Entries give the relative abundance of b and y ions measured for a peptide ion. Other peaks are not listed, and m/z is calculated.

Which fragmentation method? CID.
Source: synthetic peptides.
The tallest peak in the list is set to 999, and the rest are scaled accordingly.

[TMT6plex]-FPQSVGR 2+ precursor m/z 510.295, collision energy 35
<pre>
m/z: 175.119 | I: 70 (y1)
m/z: 322.180 | I: 20 (y6++)
m/z: 331.209 | I: 30 (y3)
m/z: 377.239 | I: 450 (b1)
m/z: 418.241 | I: 30 (y4)
m/z: 474.291 | I: 30 (b2)
m/z: 546.299 | I: 20 (y5)
m/z: 602.350 | I: 100 (b3)
m/z: 643.352 | I: 999 (y6)
m/z: 689.382 | I: 170 (b4)
m/z: 788.450 | I: 170 (b5)
m/z: 845.472 | I: 130 (b6)
</pre>

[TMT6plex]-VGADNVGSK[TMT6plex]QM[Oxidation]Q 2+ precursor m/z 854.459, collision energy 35
<pre>
m/z: 329.239 | I: 90 (b1)
m/z: 386.260 | I: 50 (b2)
m/z: 457.297 | I: 90 (b3)
m/z: 572.324 | I: 999 (b4)
m/z: 626.314 | I: 10 (y9++)
m/z: 643.877 | I: 100 (b9++)
m/z: 661.832 | I: 20 (y10++)
m/z: 686.367 | I: 160 (b5)
m/z: 690.343 | I: 30 (y11++)
m/z: 707.906 | I: 440 (b10++)
m/z: 779.428 | I: 140 (y4)
m/z: 781.424 | I: 430 (b11++)
m/z: 785.435 | I: 210 (b6)
m/z: 842.457 | I: 60 (b7)
m/z: 866.460 | I: 30 (y5)
m/z: 923.482 | I: 140 (y6)
m/z: 929.489 | I: 140 (b8)
m/z: 1022.550 | I: 50 (y7)
m/z: 1136.593 | I: 519 (y8)
m/z: 1251.620 | I: 30 (y9)
m/z: 1286.747 | I: 30 (b9)
m/z: 1322.657 | I: 20 (y10)
m/z: 1379.679 | I: 110 (y11)
m/z: 1414.805 | I: 30 (b10)
</pre>

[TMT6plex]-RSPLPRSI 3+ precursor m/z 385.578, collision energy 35
<pre>
m/z: 193.639 | I: 375 (b1++)
m/z: 237.155 | I: 500 (b2++)
m/z: 341.716 | I: 999 (y6++)
m/z: 375.235 | I: 624 (y3)
m/z: 472.288 | I: 749 (y4)
m/z: 473.303 | I: 250 (b2)
m/z: 512.317 | I: 250 (b7++)
m/z: 682.425 | I: 250 (y6)
</pre>

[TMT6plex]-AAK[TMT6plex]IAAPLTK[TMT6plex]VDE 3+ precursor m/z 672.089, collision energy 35
<pre>
m/z: 301.207 | I: 50 (b1)
m/z: 365.255 | I: 200 (b3++)
m/z: 372.244 | I: 25 (b2)
m/z: 421.797 | I: 300 (b4++)
m/z: 457.315 | I: 700 (b5++)
m/z: 492.834 | I: 999 (b6++)
m/z: 515.803 | I: 75 (y7++)
m/z: 541.360 | I: 100 (b7++)
m/z: 551.321 | I: 375 (y8++)
m/z: 597.902 | I: 200 (b8++)
m/z: 643.382 | I: 25 (y10++)
m/z: 648.426 | I: 75 (b9++)
m/z: 719.414 | I: 75 (y4)
m/z: 729.502 | I: 25 (b3)
m/z: 820.461 | I: 150 (y5)
m/z: 822.011 | I: 75 (y11++)
m/z: 827.055 | I: 50 (b10++)
m/z: 842.586 | I: 50 (b4)
m/z: 857.529 | I: 125 (y12++)
m/z: 913.624 | I: 100 (b5)
m/z: 933.545 | I: 50 (y6)
m/z: 984.661 | I: 150 (b6)
m/z: 1030.598 | I: 474 (y7)
m/z: 1101.635 | I: 125 (y8)
m/z: 1172.672 | I: 100 (y9)
m/z: 1285.756 | I: 25 (y10)
</pre>

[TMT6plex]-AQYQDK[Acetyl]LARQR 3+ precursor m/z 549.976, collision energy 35
<pre>
m/z: 175.119 | I: 30 (y1)
m/z: 230.143 | I: 30 (y3++)
m/z: 301.207 | I: 20 (b1)
m/z: 303.178 | I: 30 (y2)
m/z: 322.204 | I: 10 (y5++)
m/z: 407.256 | I: 999 (y6++)
m/z: 429.266 | I: 80 (b2)
m/z: 464.770 | I: 40 (y7++)
m/z: 503.264 | I: 30 (b6++)
m/z: 530.316 | I: 60 (y4)
m/z: 592.329 | I: 50 (b3)
m/z: 610.331 | I: 40 (y9++)
m/z: 643.400 | I: 10 (y5)
m/z: 673.375 | I: 100 (b9++)
m/z: 674.360 | I: 100 (y10++)
m/z: 720.388 | I: 30 (b4)
m/z: 737.404 | I: 80 (b10++)
m/z: 813.505 | I: 10 (y6)
m/z: 835.415 | I: 240 (b5)
m/z: 1005.520 | I: 20 (b6)
</pre>

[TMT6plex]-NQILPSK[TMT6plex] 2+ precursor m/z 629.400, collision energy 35
<pre>
m/z: 344.213 | I: 120 (b1)
m/z: 376.276 | I: 130 (y1)
m/z: 463.308 | I: 50 (y2)
m/z: 472.272 | I: 350 (b2)
m/z: 560.361 | I: 999 (y3)
m/z: 585.356 | I: 559 (b3)
m/z: 673.445 | I: 490 (y4)
m/z: 698.440 | I: 669 (b4)
m/z: 786.529 | I: 180 (y5)
m/z: 882.525 | I: 30 (b6)
m/z: 914.587 | I: 70 (y6)
</pre>

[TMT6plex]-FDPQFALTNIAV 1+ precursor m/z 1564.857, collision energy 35
<pre>
m/z: 492.266 | I: 360 (b2)
m/z: 717.377 | I: 110 (b4)
m/z: 864.445 | I: 240 (b5)
m/z: 935.482 | I: 370 (b6)
m/z: 1048.567 | I: 410 (b7)
m/z: 1073.599 | I: 140 (y10)
m/z: 1149.614 | I: 210 (b8)
m/z: 1263.657 | I: 659 (b9)
m/z: 1376.741 | I: 999 (b10)
m/z: 1447.778 | I: 539 (b11)
</pre>

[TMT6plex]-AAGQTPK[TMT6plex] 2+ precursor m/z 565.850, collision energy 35
<pre>
m/z: 301.207 | I: 390 (b1)
m/z: 372.244 | I: 280 (b2)
m/z: 376.276 | I: 150 (y1)
m/z: 415.750 | I: 30 (y6++)
m/z: 429.266 | I: 130 (b3)
m/z: 473.328 | I: 999 (y2)
m/z: 574.376 | I: 80 (y3)
m/z: 658.372 | I: 509 (b5)
m/z: 702.435 | I: 60 (y4)
m/z: 755.425 | I: 30 (b6)
m/z: 759.456 | I: 290 (y5)
m/z: 830.493 | I: 330 (y6)
</pre>

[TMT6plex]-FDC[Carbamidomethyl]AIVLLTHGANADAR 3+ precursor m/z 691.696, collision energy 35
<pre>
m/z: 246.156 | I: 368 (y2)
m/z: 406.194 | I: 69 (y8++)
m/z: 456.718 | I: 57 (y9++)
m/z: 492.266 | I: 46 (b2)
m/z: 513.260 | I: 34 (y10++)
m/z: 546.263 | I: 34 (y5)
m/z: 569.802 | I: 57 (y11++)
m/z: 617.300 | I: 57 (y6)
m/z: 619.336 | I: 23 (y12++)
m/z: 652.296 | I: 11 (b3)
m/z: 674.322 | I: 321 (y7)
m/z: 675.878 | I: 23 (y13++)
m/z: 700.384 | I: 34 (b10++)
m/z: 723.333 | I: 92 (b4)
m/z: 728.895 | I: 115 (b11++)
m/z: 764.413 | I: 69 (b12++)
m/z: 791.412 | I: 34 (y15++)
m/z: 811.381 | I: 241 (y8)
m/z: 821.435 | I: 57 (b13++)
m/z: 836.417 | I: 184 (b5)
m/z: 848.925 | I: 11 (y16++)
m/z: 856.953 | I: 46 (b14++)
m/z: 912.428 | I: 195 (y9)
m/z: 914.467 | I: 999 (b15++)
m/z: 935.486 | I: 207 (b6)
m/z: 949.985 | I: 23 (b16++)
m/z: 1025.512 | I: 57 (y10)
m/z: 1048.570 | I: 103 (b7)
m/z: 1138.596 | I: 23 (y11)
m/z: 1161.654 | I: 69 (b8)
m/z: 1262.702 | I: 46 (b9)
</pre>